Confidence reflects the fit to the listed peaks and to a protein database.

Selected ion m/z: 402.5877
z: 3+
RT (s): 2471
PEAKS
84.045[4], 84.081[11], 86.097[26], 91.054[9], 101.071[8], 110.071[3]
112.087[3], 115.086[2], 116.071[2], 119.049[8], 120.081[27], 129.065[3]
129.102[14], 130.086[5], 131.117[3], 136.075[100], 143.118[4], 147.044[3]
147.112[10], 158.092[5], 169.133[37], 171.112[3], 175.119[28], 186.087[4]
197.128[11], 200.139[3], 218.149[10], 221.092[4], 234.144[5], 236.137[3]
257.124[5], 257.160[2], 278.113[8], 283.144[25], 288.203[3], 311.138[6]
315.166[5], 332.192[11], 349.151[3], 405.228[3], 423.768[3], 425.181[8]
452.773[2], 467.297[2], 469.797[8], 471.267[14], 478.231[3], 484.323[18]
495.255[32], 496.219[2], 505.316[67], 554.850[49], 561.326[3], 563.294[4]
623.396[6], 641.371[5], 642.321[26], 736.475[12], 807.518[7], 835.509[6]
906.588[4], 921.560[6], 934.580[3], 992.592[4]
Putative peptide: PVAGQLRPIVR, high
Molecular formula: C54H96N18O13
Calculated mass: 1204.7404 Da
Error: +0.7 ppm
Species: Mytilus edulis
Order not shown by the fragments: G4-R7, P8-V10
Fragment matches: {"y9++": 505.316, "y10++": 554.850, "a2+": 169.133, "y1+": 175.119, "immonium L/I": 86.097, "y4+": 484.323, "y6-NH3+": 736.475, "b2+": 197.128, "y8++": 469.797, "immonium Q": 101.071, "y8-NH3+": 921.560, "y5-NH3+": 623.396, "internal AGQ": 257.124, "y1-NH3+": 158.092, "immonium Q-NH3": 84.045, "y9-NH3+": 992.592, "immonium R-NH3": 112.087, "y2-NH3+": 257.160, "y4-NH3+": 467.297}

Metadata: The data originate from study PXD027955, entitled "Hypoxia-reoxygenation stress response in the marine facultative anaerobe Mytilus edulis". The sample was taken from Mytilus edulis. Experimental condition: material: digestive gland mitochondria; extract: phosphoprotein enrichment; treatment: hypoxia-reoxygenation (10 min anoxia, 15 min reoxygenation). Digestion: trypsin. Measured on Q Exactive.